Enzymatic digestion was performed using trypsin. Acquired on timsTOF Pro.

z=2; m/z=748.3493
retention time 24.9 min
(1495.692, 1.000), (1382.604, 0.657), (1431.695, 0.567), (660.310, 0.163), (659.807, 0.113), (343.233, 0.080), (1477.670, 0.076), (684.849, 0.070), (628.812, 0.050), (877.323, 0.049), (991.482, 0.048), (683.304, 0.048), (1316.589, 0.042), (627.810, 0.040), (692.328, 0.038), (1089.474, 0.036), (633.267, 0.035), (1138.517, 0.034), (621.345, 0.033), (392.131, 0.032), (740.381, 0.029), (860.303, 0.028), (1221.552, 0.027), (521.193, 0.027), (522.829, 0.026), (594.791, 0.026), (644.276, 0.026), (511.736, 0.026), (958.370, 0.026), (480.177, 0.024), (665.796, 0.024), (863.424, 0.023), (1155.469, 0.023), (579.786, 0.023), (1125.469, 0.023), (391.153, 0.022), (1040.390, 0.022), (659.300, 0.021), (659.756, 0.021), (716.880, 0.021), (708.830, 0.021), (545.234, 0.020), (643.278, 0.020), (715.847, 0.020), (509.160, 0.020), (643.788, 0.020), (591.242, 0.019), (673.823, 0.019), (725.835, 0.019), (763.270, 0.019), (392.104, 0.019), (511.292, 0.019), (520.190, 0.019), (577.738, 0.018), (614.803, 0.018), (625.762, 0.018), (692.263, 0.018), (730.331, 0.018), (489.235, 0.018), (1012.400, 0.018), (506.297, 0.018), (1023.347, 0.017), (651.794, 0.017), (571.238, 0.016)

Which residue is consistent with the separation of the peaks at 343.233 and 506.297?
The two peaks differ by 163.064; this matches tyrosine (Y), residue mass 163.063.

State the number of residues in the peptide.
It contains 12 residues.

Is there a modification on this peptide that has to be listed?
Modified: yes (oxidation on M3 and oxidation on M4).

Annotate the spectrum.
- y3, 343.23
- internal PM(ox)M(ox), 392.13
- y4, 506.30
- internal PM(ox)M(ox)Q, 520.19
- b5, 633.27
- y10²⁺, 643.28
- internal PM(ox)M(ox)QQD, 763.27
- y7, 863.42
- y8, 991.48
- y9, 1138.52
- y10-CH4SO, 1221.55
- y11, 1382.60
- precursor, 1495.69

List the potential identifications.
  IPM(ox)M(ox)QQDNYPVK [near certain, 99%]

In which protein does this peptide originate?
Serpin domain-containing protein (GSONMT00049721001, A0A060X9D3, Oncorhynchus mykiss), residues 255 to 266 (other genes whose proteins hold it: 3).

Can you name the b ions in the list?
b5.

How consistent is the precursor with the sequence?
Referenced to the computed m/z of 748.3496, the error is -0.4 ppm.

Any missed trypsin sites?
None present.